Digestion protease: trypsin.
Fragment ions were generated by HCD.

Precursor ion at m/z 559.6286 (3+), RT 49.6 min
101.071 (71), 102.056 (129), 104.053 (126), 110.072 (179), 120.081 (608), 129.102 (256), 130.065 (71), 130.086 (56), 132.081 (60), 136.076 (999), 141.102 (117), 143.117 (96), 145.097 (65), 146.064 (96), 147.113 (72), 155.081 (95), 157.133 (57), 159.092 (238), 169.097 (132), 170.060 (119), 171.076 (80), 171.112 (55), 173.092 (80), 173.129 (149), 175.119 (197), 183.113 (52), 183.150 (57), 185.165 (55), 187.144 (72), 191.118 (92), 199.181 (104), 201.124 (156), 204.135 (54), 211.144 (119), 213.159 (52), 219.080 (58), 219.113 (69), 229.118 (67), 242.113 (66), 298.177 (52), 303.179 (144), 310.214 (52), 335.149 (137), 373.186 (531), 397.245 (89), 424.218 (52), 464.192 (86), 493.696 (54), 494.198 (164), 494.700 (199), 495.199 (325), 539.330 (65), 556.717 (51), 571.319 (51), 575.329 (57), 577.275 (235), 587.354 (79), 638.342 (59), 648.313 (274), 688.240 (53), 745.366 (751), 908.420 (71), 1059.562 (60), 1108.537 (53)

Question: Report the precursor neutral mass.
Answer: Multiplying (m/z − 1.00728) by 3 gives a neutral mass of 1675.864 Da.

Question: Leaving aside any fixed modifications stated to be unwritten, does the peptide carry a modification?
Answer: Yes: carbamidomethylation on C14.

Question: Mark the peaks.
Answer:
102.056 immonium E
136.076 immonium Y
141.102 internal-PA-CO
145.097 a2
155.081 b2-H2O
169.097 internal-PA
173.092 b2
173.129 internal-SL-CO
175.119 y1
183.113 internal-SL-H2O
183.150 internal-PL-CO
185.165 internal-LV-CO
201.124 internal-SL
211.144 internal-PL
213.159 internal-LV
242.113 b3-H2O
298.177 internal-SPL
310.214 internal-PLV
335.149 y2
373.186 y6 2+
397.245 internal-SPLV
464.192 y3
577.275 y4
648.313 y5
745.366 y6
908.420 y7
1108.537 y9

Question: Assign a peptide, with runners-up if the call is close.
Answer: ATSPLVSLYPALEC(cam)R (99%)

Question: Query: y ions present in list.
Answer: y1, y2, y3, y4, y5, y6, y7 and y9.

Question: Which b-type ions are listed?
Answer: b2.

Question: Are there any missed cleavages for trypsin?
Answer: Missed cleavages: none.